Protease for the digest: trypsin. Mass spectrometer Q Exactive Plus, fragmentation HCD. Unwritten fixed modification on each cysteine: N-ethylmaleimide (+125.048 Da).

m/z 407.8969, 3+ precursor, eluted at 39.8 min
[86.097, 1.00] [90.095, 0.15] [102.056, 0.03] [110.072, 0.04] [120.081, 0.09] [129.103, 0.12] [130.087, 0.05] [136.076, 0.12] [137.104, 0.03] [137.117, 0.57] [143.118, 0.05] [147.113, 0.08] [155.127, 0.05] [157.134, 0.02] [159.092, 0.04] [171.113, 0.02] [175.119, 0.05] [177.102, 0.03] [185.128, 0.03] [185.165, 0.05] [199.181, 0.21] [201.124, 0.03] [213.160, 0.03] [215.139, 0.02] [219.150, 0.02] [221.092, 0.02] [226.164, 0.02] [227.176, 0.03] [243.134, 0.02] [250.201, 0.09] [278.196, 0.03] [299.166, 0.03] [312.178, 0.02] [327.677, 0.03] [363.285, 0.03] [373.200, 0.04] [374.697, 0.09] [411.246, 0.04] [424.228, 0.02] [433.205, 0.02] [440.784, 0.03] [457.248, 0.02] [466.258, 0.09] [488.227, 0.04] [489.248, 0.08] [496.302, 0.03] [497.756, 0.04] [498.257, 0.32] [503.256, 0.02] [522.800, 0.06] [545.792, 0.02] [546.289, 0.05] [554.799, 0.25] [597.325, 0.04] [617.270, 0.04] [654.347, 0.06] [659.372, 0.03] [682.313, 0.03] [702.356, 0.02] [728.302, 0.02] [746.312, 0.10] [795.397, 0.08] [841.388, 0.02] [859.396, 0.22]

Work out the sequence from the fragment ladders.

The precursor m/z of 407.8969 at charge 3+ translates to a neutral mass of 1220.669 Da.

Series: y; read from: C-terminus; start: water plus a proton (19.018):
y1 155.127: +136.109 = K(+8.01)
y2 226.164: +71.037 = A
y3 373.200: +147.036 = M(+15.99)
y4 488.227: +115.027 = D
y5 617.270: +129.043 = E
y6 746.312: +129.042 = E
y7 859.396: +113.084 = L/I
Remaining mass between the last y ion and MH+: 362.28 = a gap (residues unknown)

In the b series, reading runs from the N-terminus and begins at a proton (1.007):
b2 227.176: +226.169 = perhaps L/I + L/I
b3 363.285: +136.109 = K(+8.01)

Result: [gap 226.169]K[Label:13C(6)15N(2)]LEEDM[Oxidation]AK[Label:13C(6)15N(2)], incomplete where a mass is shown. Leu and Ile weigh the same, so both are written L.

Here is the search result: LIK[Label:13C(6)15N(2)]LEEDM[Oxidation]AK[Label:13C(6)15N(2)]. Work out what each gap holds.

LI weighs 226.168, for the gap of 226.169.
Whole peptide: calculated 1220.666 Da, measured 1220.669.

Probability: 99%
Peak assignments: {"86.097": "imm(L/I)", "102.056": "imm(E)", "137.117": "y1-H2O", "155.127": "y1", "199.181": "a2", "215.139": "LE-CO internal", "226.164": "y2", "227.176": "b2", "243.134": "LE internal", "250.201": "IK[Label:13C(6)15N(2)] internal", "363.285": "b3", "373.200": "y3", "424.228": "y4-CH4SO", "466.258": "y8-CH4SO 2+", "488.227": "y4", "489.248": "y8-H2O 2+", "498.257": "y8 2+", "522.800": "y9-CH4SO 2+", "545.792": "y9-H2O 2+", "546.289": "y9-NH3 2+", "554.799": "y9 2+", "617.270": "y5", "682.313": "y6-CH4SO", "728.302": "y6-H2O", "746.312": "y6", "795.397": "y7-CH4SO", "841.388": "y7-H2O", "859.396": "y7"}